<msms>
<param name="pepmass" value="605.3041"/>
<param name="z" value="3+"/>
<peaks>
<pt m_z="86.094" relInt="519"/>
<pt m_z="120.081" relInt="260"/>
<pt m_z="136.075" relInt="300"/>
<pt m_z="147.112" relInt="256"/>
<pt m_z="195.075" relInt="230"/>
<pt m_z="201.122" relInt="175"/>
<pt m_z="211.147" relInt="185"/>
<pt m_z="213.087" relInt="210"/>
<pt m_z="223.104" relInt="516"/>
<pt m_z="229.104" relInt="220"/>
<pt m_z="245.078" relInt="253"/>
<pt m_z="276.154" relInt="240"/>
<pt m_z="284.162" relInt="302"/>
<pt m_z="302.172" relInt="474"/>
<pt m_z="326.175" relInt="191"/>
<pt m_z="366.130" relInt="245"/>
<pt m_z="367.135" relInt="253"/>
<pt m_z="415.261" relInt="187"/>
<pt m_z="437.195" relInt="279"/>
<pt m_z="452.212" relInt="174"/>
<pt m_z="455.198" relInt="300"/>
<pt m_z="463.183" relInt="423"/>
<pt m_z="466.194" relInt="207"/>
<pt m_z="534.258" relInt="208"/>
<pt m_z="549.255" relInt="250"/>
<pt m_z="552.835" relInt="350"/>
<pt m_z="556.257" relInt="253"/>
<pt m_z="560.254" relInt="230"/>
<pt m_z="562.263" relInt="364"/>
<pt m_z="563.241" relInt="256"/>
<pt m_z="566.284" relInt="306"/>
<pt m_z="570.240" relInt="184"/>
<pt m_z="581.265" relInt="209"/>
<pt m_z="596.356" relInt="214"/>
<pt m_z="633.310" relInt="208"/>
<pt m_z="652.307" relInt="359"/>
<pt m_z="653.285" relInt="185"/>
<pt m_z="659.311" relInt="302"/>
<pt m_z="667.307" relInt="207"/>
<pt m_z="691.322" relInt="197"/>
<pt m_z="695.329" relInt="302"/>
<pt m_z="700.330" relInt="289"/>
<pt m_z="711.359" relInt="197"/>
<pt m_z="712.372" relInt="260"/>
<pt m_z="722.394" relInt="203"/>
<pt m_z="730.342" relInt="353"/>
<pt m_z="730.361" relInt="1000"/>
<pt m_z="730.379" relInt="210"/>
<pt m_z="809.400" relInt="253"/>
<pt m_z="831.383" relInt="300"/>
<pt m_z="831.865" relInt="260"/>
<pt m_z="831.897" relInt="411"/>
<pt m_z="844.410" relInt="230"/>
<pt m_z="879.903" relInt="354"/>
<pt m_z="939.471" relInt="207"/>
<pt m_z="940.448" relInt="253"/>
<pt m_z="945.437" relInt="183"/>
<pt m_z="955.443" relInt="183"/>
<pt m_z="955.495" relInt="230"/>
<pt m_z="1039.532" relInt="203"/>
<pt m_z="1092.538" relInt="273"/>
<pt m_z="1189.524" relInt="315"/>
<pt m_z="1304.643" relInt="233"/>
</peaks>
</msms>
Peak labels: 147.112 (y1) | 276.154 (y2) | 633.310 (y5) | 730.361 (y6) | 844.410 (y7) | 945.437 (y8) | 1189.524 (y10) | 700.330 (y12^2) | 302.172 (b3) | 415.261 (b4) | 691.322 (y12-H2O^2) | 284.162 (b3-H2O) | 722.394 (b7-H2O) | 556.257 (int PIDET) | 86.094 (L/I immonium)
Candidates, best first:
1) TSLLPIDETNPDLEEK	90%
Molecular formula: C78H128N18O31 | Theoretical neutral mass: 1812.8993 Da | Precursor error: -4.9 ppm | Matched intensity: 28% | Bonds covered: 9 of 15 | Precursor neutral mass: 1812.890 Da | Stretches of unproven order: T1-L3, P5-I6, D7-E8, D12-E14

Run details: Sample organism: Homo sapiens. Conditions of this sample: strain: 201B7 induced pluripotent stem cell line (passage 32); material: cell lysate tryptic digest. Protein digestion was performed with trypsin. Spectra from TripleTOF 5600.